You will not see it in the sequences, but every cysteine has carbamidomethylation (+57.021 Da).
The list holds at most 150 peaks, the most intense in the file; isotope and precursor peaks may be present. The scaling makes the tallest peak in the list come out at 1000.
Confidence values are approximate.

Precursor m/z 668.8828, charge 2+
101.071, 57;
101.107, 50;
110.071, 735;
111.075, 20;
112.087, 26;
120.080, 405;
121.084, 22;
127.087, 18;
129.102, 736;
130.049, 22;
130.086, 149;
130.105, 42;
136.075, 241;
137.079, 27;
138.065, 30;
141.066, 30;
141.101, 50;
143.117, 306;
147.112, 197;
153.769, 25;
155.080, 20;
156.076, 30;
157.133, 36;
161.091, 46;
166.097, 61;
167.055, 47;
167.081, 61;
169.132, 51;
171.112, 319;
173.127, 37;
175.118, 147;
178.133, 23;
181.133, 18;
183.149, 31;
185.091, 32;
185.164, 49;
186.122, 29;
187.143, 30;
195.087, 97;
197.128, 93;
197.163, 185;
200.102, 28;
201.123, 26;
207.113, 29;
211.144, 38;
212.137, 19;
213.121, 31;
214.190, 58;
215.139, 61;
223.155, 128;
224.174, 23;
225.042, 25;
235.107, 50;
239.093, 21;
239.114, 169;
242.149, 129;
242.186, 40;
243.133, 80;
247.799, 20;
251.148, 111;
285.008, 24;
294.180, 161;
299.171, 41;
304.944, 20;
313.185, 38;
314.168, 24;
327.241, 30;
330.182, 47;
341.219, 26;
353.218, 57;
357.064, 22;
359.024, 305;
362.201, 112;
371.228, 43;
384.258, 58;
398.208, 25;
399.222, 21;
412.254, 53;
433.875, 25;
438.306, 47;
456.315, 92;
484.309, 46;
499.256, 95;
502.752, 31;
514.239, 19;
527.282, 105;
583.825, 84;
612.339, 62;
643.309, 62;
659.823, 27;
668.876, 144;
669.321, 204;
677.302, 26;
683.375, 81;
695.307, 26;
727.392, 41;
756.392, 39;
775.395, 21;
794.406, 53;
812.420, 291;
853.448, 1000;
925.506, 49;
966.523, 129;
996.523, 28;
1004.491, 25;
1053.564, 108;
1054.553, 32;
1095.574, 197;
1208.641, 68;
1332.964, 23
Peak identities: 175.118 y1+; 643.309 y6+; 756.392 y7+; 853.448 y8+; 966.523 y9+; 1095.574 y10+; 1208.641 y11+; 242.186 b2+; 371.228 b3+; 484.309 b4+; 224.174 b2-H2O+; 353.218 b3-H2O+; 101.107 a1+; 214.190 a2+; 456.315 a4+; 668.876 precursor++; 112.087 imm R-NH3
Leading candidate: KIEIPLPNEAGR
Confidence: high
Precursor mass error: -0.0 ppm
Matched intensity: 22%
Backbone bonds with an ion: 7 of 11
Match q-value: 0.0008
Source protein: Proteasome regulatory particle base subunit (DASC09_044850, A0AAV5QS84)

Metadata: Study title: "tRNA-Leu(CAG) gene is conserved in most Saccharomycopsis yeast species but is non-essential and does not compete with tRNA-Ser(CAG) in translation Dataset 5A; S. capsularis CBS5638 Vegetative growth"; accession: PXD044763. Sample species: Saccharomycopsis capsularis. Experimental condition: strain: CBS5638; material: cells; time: 3 days (vegetative growth); medium: YPD agar. Proteolytic enzyme: trypsin. Instrument used: Q Exactive. Charge deconvolution was applied to those fragments whose charge was readable.